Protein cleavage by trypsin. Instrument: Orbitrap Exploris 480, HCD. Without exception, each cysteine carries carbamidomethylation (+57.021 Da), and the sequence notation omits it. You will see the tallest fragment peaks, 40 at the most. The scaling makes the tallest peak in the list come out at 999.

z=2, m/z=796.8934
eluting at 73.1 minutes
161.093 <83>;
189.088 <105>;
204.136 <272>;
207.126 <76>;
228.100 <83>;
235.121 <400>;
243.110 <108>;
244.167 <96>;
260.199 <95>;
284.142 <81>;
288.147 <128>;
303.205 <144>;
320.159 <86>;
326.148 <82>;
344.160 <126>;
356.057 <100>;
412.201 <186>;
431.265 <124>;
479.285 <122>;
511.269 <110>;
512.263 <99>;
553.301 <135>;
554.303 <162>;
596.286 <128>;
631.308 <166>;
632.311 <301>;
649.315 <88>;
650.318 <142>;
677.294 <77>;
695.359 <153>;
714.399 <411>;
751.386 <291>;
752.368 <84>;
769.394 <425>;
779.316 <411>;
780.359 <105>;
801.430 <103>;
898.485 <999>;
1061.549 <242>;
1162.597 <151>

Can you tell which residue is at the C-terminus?
Lysine, written K.

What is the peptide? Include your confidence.
1. STGGQTYPSPWQVGK [0.99]

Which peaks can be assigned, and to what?
161.093 = a2 | 189.088 = b2 | 204.136 = y2 | 228.100 = b3-18 | 243.110 = int(GGQ) | 303.205 = y3 | 344.160 = int(TGGQ) | 412.201 = int(PWQ) | 431.265 = y4 | 511.269 = int(PWQV) | 596.286 = int(PSPWQ) | 677.294 = b7-18 | 695.359 = int(PSPWQV) | 714.399 = y6 | 801.430 = y7 | 898.485 = y8 | 1061.549 = y9 | 1162.597 = y10

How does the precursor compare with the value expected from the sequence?
The calculated m/z is 796.8888, so the error is +5.8 ppm.

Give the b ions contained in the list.
b2.

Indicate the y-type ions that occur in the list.
y2, y3, y4, y6, y7, y8, y9 and y10.

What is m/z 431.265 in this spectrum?
The peak at m/z 431.265 belongs to y4, i.e. the last 4 residues (QVGK), charge 1+.